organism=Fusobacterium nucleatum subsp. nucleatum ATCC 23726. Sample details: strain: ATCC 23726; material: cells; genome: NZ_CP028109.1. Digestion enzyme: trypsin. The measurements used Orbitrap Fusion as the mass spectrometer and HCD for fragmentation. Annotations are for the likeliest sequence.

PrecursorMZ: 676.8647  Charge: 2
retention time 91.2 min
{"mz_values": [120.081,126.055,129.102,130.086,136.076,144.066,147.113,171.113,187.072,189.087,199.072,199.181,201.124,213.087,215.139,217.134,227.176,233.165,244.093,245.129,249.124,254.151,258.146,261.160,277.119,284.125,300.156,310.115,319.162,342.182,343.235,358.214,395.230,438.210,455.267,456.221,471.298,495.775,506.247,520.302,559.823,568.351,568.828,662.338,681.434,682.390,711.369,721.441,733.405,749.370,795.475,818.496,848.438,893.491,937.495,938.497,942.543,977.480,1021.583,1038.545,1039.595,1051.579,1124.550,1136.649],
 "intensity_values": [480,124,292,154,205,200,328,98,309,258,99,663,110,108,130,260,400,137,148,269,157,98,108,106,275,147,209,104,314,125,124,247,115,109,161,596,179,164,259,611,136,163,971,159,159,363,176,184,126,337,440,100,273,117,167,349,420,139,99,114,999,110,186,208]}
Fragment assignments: [(147.113, "y1"), (319.162, "y3"), (456.221, "y4"), (682.390, "y6"), (795.475, "y7"), (942.543, "y8"), (1039.595, "y9"), (520.302, "y9 2+"), (1136.649, "y10"), (568.828, "y10 2+"), (129.102, "y1-H2O"), (130.086, "y1-NH3"), (438.210, "y4-H2O"), (1021.583, "y9-H2O"), (559.823, "y10-H2O 2+"), (199.072, "b2-H2O"), (189.087, "a2"), (199.181, "int. LL-CO"), (217.134, "int. PF-CO"), (227.176, "int. LL"), (233.165, "int. FL-CO"), (245.129, "int. PF"), (261.160, "int. FL"), (310.115, "int. HGD"), (342.182, "int. PPF"), (358.214, "int. PFL"), (455.267, "int. PPFL"), (471.298, "int. PFLL"), (568.351, "int. PPFLL"), (681.434, "int. PPFLLL"), (721.441, "int. PFLLLH"), (120.081, "F immonium")]
Best candidate: DTPPFLLLHGDK (near certain)
PTMs: none
Bonds covered: 8 of 11
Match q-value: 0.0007
Protein match: BD-FAE-like domain-containing protein (HMPREF0397_0856, D5RCC1)
Position in protein: 248-259
Species: Fusobacterium nucleatum